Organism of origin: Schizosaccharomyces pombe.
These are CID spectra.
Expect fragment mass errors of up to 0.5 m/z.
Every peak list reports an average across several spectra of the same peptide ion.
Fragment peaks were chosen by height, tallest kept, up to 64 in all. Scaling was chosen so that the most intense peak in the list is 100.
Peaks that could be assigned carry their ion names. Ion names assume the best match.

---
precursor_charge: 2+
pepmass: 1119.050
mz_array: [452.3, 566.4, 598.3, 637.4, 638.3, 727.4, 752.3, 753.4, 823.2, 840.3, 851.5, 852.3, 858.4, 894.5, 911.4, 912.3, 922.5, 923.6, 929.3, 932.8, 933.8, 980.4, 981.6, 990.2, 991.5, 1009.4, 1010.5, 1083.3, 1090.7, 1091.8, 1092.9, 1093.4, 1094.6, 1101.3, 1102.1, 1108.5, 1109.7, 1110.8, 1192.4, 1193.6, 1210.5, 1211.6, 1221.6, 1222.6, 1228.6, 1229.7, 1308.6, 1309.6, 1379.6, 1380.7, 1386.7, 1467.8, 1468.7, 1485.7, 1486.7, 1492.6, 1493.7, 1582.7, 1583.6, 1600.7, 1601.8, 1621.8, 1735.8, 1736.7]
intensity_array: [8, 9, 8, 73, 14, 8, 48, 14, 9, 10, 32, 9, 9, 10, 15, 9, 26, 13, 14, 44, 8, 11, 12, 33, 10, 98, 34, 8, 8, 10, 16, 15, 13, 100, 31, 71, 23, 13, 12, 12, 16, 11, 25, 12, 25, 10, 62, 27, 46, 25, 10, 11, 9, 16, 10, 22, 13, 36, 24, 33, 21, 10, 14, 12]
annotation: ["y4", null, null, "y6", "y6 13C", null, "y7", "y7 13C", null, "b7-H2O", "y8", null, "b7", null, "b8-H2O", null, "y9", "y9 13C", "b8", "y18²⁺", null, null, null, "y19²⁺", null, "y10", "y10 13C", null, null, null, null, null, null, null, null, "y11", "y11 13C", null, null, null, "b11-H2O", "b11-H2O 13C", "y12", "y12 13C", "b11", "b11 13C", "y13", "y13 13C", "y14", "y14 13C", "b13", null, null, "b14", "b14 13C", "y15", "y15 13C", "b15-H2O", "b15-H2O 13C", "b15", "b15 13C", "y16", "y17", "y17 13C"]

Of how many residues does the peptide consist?
It contains 21 residues.

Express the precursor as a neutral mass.
Neutral mass: 2236.085 Da; formula: (m/z − 1.00728) × 2.

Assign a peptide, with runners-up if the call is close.
EEDKNELASIVSAVDANFSAK [very high]

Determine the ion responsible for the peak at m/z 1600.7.
That peak, m/z 1600.7, is b15: the first 15 residues (EEDKNELASIVSAVD), charge 1+.

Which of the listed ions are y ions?
y4, y6, y7, y8, y9, y10, y11, y12, y13, y14, y15, y16, y17, y18 and y19.

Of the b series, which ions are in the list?
b7, b8, b11, b13, b14 and b15.